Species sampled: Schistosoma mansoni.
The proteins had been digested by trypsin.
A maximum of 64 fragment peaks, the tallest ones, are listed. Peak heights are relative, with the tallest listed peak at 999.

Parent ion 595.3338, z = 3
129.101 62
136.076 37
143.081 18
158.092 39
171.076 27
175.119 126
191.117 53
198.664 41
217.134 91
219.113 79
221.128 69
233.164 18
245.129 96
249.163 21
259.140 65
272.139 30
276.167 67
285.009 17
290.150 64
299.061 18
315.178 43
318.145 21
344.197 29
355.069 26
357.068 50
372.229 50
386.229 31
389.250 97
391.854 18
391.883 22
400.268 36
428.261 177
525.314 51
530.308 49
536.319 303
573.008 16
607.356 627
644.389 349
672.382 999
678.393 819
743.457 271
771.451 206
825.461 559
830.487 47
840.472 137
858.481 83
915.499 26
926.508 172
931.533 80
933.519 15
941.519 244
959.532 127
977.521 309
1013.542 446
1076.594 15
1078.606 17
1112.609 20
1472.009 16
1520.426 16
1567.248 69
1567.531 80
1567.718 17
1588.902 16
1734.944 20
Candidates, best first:
  GRTIPFVSTFAAFLTR, 99%
PTMs: none | Precursor mass error: +0.8 ppm | Matched intensity: 85% | Cleavages seen: 13 of 15 | Order taken from the database: G1-T3
Peaks accounted for: [(175.119, "y1+ +R"), (276.167, "y2+ +T"), (389.250, "y3+ +L"), (536.319, "y4+ +F"), (607.356, "y5+ +A"), (678.393, "y6+ +A"), (825.461, "y7+ +F"), (926.508, "y8+ +T"), (1013.542, "y9+ +S"), (1112.609, "y10+ +V"), (315.178, "b3+ +GRT"), (158.092, "b3++"), (428.261, "b4+ +I"), (525.314, "b5+ +P"), (672.382, "b6+ +F"), (771.451, "b7+ +V"), (386.229, "b7++"), (858.481, "b8+ +S"), (959.532, "b9+ +T"), (259.140, "y2-NH3+"), (840.472, "b8-H2O+"), (941.519, "b9-H2O+"), (400.268, "a4+"), (644.389, "a6+"), (743.457, "a7+"), (830.487, "a8+"), (931.533, "a9+"), (143.081, "AA internal"), (191.117, "FA-CO internal"), (217.134, "PF-CO internal"), (219.113, "FA internal"), (245.129, "PF internal"), (290.150, "FAA internal"), (344.197, "PFV internal")]